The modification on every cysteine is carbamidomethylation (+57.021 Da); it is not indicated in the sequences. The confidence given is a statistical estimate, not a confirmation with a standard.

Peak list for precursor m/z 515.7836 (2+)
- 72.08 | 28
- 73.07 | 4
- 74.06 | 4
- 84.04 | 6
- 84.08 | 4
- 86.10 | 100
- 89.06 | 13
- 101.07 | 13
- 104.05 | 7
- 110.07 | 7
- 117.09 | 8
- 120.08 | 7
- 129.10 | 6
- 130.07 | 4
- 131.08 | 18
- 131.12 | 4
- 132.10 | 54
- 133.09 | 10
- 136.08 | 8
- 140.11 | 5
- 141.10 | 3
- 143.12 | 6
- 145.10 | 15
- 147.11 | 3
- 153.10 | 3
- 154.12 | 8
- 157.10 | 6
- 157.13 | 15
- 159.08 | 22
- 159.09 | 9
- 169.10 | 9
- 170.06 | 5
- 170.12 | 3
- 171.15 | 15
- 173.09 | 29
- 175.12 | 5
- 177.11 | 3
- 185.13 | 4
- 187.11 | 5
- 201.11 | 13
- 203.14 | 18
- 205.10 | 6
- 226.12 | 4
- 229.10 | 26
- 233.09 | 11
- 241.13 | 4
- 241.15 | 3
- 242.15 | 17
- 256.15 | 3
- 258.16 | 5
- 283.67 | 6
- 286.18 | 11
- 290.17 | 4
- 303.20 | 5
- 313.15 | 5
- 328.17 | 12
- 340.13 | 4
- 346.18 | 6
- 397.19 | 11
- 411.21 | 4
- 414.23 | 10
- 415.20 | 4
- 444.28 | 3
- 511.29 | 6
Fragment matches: 132.10: y1 +L, 203.14: y2 +A, 290.17: y3 +S, 173.09: b2 +TA, 286.18: b3 +L, 414.23: b4 +Q, 511.29: b5 +P, 185.13: y2-18, 74.06: a1, 145.10: a2, 131.08: SA-28 internal, 159.08: SA internal, 169.10: VS-18 internal, 187.11: VS internal, 201.11: PM-28 internal, 226.12: QP internal, 229.10: PM internal, 242.15: LQ internal, 328.17: PMV internal, 415.20: PMVS internal, 72.08: imm(V), 84.04: imm(Q-17), 86.10: imm(L/I), 101.07: imm(Q), 104.05: imm(M)
Proposed sequence: TALQPMVSAL
Certainty: high
PTMs: none | Chemical formula: C45H79N11O14S | Monoisotopic mass: 1029.5529 Da | Intensity explained: 65% | Cleavages seen: 7 of 9 | Protein: Uromodulin (UMOD, P07911) | Residues: 437-446 | Peptide ends: one end was not made by the enzyme

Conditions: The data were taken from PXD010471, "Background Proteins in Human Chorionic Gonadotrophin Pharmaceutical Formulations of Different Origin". Sample from Homo sapiens. Proteins were subjected to digestion with trypsin. These are HCD spectra acquired on Q Exactive.